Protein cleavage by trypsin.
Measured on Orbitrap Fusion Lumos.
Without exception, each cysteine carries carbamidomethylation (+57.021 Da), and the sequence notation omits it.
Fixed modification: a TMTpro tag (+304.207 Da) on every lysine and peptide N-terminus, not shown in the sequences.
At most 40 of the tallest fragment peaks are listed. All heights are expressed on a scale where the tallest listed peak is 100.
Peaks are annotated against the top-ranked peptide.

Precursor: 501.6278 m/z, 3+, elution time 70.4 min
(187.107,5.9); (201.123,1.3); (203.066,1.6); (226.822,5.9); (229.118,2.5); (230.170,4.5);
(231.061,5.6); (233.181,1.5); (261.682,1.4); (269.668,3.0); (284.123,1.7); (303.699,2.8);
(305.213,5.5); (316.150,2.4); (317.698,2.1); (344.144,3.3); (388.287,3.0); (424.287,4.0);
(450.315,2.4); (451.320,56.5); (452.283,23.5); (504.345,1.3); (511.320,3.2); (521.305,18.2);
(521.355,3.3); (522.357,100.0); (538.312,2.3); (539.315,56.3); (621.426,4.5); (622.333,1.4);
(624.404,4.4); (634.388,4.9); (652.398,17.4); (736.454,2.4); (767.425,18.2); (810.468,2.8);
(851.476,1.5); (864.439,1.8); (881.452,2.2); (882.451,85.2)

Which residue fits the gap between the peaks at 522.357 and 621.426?
A gap of 99.069 fits valine (V), residue mass 99.068.

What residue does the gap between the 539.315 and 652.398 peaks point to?
The interval measures 113.083 and matches leucine or isoleucine (L/I), residue mass 113.084.

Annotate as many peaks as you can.
y2 (522.357) | b5 (882.451) | y1 (451.320) | b2 (539.315) | b1 (452.283) | b2-H2O (521.305) | b4 (767.425) | b3 (652.398) | internal-DD (231.061) | cleaved tag (305.213) | b3-H2O (634.388) | y3 (621.426) | a3 (624.404) | a1 (424.287) | internal-IDD (344.144) | a2 (511.320) | internal-ID (229.118) | internal-SID (316.150) | y4 (736.454) | b5-H2O (864.439) | internal-DD-CO (203.066) | y5 (851.476) | y2 2+ (261.682) | y2-H2O (504.345) | internal-SI (201.123)

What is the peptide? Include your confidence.
- FSIDDVAK | 99%